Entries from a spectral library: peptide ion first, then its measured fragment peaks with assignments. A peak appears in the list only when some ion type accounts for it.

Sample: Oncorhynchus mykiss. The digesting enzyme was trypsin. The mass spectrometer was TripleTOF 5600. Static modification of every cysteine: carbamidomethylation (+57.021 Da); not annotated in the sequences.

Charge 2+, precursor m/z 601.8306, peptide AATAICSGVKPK
[226.115, 120] "b3-H2O"; [226.155, 90] "y2-H2O"; [244.126, 179] "b3"; [244.170, 237] "y2"; [297.154, 152] "b4-H2O"; [372.266, 67] "y3"; [404.161, 224] "internal CSGV"; [528.354, 134] "y5"; [530.799, 134] "y10^2"; [592.825, 157] "precursor-H2O^2"
[615.374, 249] "y6"; [758.384, 67] "y7-NH3"; [775.415, 999] "y7"; [831.417, 201] "b9"; [888.508, 476] "y8"; [959.550, 340] "y9"; [1060.575, 157] "y10"
Assignment confidence: very strong